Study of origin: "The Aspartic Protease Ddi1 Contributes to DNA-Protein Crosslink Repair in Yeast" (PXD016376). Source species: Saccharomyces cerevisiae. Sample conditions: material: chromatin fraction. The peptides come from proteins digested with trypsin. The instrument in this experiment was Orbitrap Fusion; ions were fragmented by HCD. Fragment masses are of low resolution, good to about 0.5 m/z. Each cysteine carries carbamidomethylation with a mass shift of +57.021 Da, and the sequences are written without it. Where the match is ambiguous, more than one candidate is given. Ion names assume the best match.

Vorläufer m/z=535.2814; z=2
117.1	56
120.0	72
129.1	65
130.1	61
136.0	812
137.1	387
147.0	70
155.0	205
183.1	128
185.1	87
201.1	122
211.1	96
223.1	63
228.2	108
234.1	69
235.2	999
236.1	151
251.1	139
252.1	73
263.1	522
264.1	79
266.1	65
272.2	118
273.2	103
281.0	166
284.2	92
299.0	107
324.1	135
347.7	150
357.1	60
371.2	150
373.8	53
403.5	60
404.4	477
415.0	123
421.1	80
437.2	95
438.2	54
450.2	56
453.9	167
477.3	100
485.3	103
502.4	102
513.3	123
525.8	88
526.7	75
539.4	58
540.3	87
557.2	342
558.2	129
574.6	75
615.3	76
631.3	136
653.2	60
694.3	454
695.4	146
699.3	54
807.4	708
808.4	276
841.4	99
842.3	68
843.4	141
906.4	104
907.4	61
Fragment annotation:
ion	m/z
y1	155.0
a2	235.2
b2	263.1
y2-H2O	266.1
y2	284.2
y5^2	347.7
y3	371.2
y6^2	404.4
y7^2	453.9
a4	485.3
b4	513.3
y4-H2O	539.4
y4	557.2
y4 isotope	558.2
y5	694.3
y5 isotope	695.4
b5	699.3
y6	807.4
y6 isotope	808.4
y7	906.4
y7 isotope	907.4
Best candidate: YVIHWSEK(+8) - very strong
Modified residues: a heavy SILAC label on K8
Formula: C45[13C]6H72N10[15N]2O13
Calculated monoisotopic mass: 1068.5484 Da
Precursor mass error: -0.1 ppm
Share of listed intensity explained: 52%
Cleavages seen: 7 of 7
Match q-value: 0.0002
Taxon: Saccharomyces cerevisiae
Neutral mass: 1068.548 Da